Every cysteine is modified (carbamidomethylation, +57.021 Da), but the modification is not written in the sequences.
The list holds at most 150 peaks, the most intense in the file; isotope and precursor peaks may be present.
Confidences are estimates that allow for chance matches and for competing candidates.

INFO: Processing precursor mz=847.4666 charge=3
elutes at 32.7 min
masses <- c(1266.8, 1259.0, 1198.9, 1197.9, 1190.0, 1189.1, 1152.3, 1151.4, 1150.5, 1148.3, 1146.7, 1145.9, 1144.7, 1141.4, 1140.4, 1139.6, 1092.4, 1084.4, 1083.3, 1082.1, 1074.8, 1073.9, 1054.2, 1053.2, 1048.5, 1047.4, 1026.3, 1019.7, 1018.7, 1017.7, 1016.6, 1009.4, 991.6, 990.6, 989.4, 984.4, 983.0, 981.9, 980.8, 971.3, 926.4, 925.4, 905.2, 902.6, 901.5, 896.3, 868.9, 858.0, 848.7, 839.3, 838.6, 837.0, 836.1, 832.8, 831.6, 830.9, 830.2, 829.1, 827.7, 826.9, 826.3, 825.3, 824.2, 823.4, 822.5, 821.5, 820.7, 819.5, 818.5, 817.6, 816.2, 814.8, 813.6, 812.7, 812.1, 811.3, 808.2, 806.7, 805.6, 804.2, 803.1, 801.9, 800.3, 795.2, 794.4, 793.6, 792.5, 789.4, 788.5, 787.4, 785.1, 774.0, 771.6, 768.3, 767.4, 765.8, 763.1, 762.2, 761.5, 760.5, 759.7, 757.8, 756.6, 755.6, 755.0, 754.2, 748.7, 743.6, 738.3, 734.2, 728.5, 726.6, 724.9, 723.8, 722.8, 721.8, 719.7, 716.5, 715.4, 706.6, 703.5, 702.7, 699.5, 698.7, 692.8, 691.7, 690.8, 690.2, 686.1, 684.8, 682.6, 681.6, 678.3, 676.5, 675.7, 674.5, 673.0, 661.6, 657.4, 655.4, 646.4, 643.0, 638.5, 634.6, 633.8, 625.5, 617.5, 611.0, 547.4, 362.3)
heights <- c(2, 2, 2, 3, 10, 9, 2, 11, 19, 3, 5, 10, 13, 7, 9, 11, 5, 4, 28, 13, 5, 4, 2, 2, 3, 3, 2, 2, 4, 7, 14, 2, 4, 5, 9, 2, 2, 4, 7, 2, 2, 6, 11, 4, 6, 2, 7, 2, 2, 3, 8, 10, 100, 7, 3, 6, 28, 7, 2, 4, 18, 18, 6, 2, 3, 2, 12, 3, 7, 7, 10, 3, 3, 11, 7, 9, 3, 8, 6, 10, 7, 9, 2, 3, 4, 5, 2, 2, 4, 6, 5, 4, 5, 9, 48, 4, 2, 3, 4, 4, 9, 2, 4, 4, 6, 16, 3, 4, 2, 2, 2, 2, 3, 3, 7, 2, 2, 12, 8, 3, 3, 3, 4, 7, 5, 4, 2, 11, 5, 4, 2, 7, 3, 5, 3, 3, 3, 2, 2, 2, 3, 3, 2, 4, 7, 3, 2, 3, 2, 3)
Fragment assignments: 715.4 y7, 901.5 y9, 1016.6 y10, 1144.7 y11, 825.3 y15²⁺, 989.4 y18²⁺, 1150.5 y21²⁺, 767.4 y21³⁺, 820.7 b14²⁺, 816.2 y15-H2O²⁺, 690.2 b12-H2O²⁺, 902.6 y9 13C, 1017.7 y10 13C, 1145.9 y11 13C
Plausible peptides:
* QLHGKQLSYNNIKDADATLALVK (99%)
Formula: C112H186N32O35 | Bond coverage: 7 of 22 | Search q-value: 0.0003 | Measured neutral mass: 2539.378 Da | Stretches of unproven order: Q1-L2, H3-K5, Q6-S8, Y9-I12, A15-D16, A17-K23

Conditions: The biological source of the sample is Staphylococcus aureus. Experimental condition: genotype: srtA deletion; treatment: albumin bait; extract: albumin pull-down. enzyme=trypsin. The spectra come from LTQ Orbitrap Elite, and fragmentation was by CID. Fragment tolerance: 0.5 m/z.